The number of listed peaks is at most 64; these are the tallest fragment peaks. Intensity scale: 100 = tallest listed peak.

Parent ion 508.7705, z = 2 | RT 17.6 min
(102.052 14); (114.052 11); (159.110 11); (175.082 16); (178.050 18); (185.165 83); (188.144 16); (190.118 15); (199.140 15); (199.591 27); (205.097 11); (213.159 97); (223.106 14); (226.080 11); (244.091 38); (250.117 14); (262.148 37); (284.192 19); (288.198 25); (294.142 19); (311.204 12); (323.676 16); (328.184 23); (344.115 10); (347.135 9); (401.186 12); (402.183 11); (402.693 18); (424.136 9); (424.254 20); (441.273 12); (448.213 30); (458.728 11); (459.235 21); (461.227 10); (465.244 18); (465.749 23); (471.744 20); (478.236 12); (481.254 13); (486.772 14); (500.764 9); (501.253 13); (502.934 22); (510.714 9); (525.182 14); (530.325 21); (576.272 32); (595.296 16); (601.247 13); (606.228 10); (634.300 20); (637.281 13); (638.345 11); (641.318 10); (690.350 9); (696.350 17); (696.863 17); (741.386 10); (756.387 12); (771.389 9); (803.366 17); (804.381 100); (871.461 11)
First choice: VLDLQADSR
Est. probability: 0.99
Backbone bonds with an ion: 6 of 8
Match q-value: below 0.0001
From protein: Endoplasmic reticulum transmembrane helix translocase (ATP13A1, Q9HD20)
Protein's organism: Homo sapiens
Measured neutral mass: 1015.526 Da
Residues whose order the peaks leave open: A6-D7, S8-R9
Peak labels: 262.148 (y2+) | 448.213 (y4+) | 576.272 (y5+) | 804.381 (y7+) | 402.693 (y7++) | 459.235 (y8++) | 213.159 (b2+) | 328.184 (b3+) | 441.273 (b4+) | 185.165 (a2+)

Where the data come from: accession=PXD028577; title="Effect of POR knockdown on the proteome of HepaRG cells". In terms of species, the sample is from Homo sapiens. Recorded for this sample: strain: HepaRG; material: differentiated HepaRG cells; genotype: vector control. Enzyme: trypsin. Acquisition instrument: 6550 iFunnel Q-TOF LC/MS.